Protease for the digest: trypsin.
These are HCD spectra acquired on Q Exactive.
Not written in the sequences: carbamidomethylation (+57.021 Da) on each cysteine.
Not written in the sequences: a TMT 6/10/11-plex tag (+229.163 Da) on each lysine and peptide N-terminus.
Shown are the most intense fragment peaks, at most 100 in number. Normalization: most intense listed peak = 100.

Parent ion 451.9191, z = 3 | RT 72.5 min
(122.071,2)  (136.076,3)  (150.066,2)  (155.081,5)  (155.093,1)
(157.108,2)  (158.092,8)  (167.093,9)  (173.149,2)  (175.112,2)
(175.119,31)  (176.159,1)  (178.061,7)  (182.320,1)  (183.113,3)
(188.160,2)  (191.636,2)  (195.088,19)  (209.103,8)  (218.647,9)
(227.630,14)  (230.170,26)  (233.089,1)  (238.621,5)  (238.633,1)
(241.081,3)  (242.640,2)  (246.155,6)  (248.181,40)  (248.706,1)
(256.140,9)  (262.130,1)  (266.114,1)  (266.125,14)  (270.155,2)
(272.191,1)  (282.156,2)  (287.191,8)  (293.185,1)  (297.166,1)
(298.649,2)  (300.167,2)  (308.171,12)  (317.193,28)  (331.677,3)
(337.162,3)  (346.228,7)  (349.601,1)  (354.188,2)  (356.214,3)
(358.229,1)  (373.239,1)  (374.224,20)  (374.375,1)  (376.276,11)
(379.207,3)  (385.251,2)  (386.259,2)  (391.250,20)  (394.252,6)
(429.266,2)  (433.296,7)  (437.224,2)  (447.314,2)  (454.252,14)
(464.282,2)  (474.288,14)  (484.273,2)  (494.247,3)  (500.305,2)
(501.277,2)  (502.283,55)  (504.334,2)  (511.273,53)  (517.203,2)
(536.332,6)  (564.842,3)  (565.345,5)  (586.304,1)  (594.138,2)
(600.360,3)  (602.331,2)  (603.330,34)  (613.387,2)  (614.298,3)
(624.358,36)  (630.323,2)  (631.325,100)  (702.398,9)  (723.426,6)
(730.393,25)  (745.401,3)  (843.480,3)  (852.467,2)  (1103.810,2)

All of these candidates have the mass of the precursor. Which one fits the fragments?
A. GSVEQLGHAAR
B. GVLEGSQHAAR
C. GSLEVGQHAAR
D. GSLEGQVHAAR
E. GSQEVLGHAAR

Candidate E, GSQEVLGHAAR. Series b and y, matched ions: 13 for A, 7 for B, 7 for C, 7 for D and 16 for E.

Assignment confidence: very strong
Assigned peaks:
157.108 y1-18
158.092 y1-17
167.093 int(GH-28)
175.119 y1
195.088 int(GH)
209.103 int(HA)
227.630 y4^2+
230.170 intact tag
246.155 y2
256.140 y5^2+
266.125 int(GHA)
287.191 b1
300.167 y3-17
308.171 int(LGH)
317.193 y3
337.162 int(GHAA)
346.228 a2
356.214 b2-18
374.224 b2
379.207 int(LGHA)
437.224 y4-17
454.252 y4
474.288 a3
484.273 b3-18
494.247 y5-17
502.283 b3
511.273 y5
603.330 a4
614.298 b4-17
624.358 y6
631.325 b4
702.398 a5
723.426 y7
730.393 b5
843.480 b6
852.467 y8